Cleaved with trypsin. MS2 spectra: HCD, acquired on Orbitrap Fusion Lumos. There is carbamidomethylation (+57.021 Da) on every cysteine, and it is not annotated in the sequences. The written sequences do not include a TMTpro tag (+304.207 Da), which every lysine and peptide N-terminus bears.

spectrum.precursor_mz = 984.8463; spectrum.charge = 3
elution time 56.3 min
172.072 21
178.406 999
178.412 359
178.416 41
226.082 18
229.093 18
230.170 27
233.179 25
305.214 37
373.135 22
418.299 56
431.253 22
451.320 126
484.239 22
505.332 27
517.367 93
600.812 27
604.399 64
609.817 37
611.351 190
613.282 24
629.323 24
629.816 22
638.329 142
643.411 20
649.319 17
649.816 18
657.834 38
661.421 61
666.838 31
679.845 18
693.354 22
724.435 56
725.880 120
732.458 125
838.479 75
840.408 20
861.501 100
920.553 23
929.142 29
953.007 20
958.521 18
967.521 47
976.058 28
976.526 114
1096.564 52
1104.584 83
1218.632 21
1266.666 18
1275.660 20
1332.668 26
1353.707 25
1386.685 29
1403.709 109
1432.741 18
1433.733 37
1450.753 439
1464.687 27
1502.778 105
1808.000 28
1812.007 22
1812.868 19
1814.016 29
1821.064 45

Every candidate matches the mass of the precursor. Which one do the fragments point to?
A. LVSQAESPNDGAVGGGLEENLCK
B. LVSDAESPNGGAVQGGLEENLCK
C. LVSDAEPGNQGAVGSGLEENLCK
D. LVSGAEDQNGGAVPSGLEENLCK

D

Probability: 0.99
Peak labels:
  172.072 NG internal
  229.093 NGG internal
  305.214 tag ion
  373.135 EDQ internal
  418.299 b1
  451.320 y1
  484.239 PSGLE internal
  517.367 b2
  604.399 b3
  611.351 y2
  613.282 PSGLEE internal
  643.411 b4-H2O
  661.421 b4
  724.435 y3
  725.880 y10 2+
  732.458 b5
  838.479 y4
  861.501 b6
  958.521 b7-H2O
  967.521 y5
  976.526 b7
  1096.564 y6
  1104.584 b8
  1218.632 b9
  1266.666 y8
  1275.660 b10
  1332.668 b11
  1353.707 y9
  1386.685 b12-NH3
  1403.709 b12
  1432.741 y10-H2O
  1433.733 y10-NH3
  1450.753 y10
  1502.778 b13